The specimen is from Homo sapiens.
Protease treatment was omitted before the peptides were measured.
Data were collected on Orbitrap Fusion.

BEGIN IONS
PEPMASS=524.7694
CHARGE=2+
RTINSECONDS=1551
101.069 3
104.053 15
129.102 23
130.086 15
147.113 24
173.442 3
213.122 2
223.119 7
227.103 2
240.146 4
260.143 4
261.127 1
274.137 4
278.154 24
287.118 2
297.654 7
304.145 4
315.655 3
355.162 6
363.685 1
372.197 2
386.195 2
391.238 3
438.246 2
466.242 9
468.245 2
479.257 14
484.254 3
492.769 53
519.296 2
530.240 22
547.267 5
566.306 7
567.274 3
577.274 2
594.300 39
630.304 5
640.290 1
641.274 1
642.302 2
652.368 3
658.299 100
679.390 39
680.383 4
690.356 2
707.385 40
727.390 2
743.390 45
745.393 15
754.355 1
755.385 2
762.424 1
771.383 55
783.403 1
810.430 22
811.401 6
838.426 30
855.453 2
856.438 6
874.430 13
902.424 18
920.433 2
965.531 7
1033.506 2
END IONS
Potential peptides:
1) M[Oxidation]RPEQIMK: 0.99
Theoretical neutral mass: 1047.5205 Da
Error: +3.5 ppm
Bonds covered: 5 of 7
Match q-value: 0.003
Source protein: V-type proton ATPase 16 kDa proteolipid subunit c (ATP6V0C, P27449)
Residues: 47-54
Protein's organism: Homo sapiens
Neutral mass: 1047.524 Da
Order taken from the database: M1-R2, P3-E4
Peak labels: 147.113 is y1+; 278.154 is y2+; 391.238 is y3+; 519.296 is y4+; 745.393 is y6+; 304.145 is b2+; 530.240 is b4+; 658.299 is b5+; 771.383 is b6+; 386.195 is b6++; 902.424 is b7+; 129.102 is y1-H2O+; 130.086 is y1-NH3+; 260.143 is y2-H2O+; 261.127 is y2-NH3+; 240.146 is b2-CH4SO+; 287.118 is b2-NH3+; 466.242 is b4-CH4SO+; 594.300 is b5-CH4SO+; 640.290 is b5-H2O+; 641.274 is b5-NH3+; 707.385 is b6-CH4SO+; 754.355 is b6-NH3+; 838.426 is b7-CH4SO+; 630.304 is a5+; 743.390 is a6+; 874.430 is a7+; 492.769 is precursor-CH4SO++; 227.103 is internal PE; 355.162 is internal PEQ; 468.245 is internal PEQI; 104.053 is imm(M)